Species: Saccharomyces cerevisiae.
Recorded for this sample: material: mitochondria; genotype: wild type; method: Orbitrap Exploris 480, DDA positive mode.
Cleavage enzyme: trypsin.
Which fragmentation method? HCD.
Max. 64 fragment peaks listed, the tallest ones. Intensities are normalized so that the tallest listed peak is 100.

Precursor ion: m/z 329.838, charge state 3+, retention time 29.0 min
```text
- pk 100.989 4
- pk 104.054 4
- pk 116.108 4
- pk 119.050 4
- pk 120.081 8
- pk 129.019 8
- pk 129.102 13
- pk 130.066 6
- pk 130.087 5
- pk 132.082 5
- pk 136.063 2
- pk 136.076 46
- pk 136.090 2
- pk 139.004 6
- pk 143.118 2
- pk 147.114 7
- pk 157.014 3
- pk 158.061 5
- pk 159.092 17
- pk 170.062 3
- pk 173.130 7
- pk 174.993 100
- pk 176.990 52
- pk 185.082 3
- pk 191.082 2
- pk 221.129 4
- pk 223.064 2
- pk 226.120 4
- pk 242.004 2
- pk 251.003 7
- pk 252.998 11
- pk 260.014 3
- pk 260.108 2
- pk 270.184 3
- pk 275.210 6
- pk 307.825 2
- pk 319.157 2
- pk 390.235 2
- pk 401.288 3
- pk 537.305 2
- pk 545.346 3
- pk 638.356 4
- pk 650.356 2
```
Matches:
1) YWTFDKK (98%)
PTMs: none; Molecular formula: C49H66N10O12; Backbone bonds with an ion: 5 of 6; Source protein: Large ribosomal subunit protein mL60 (MRPL31, P14063); Residues: 99-105; Species: Saccharomyces cerevisiae
Identified fragments: 136.076 (Imm-Y); 159.092 (Imm-W); 129.102 (y1-H2O); 120.081 (Imm-F); 147.114 (y1); 275.210 (y2); 130.087 (y1-NH3); 638.356 (y5); 390.235 (y3); 537.305 (y4)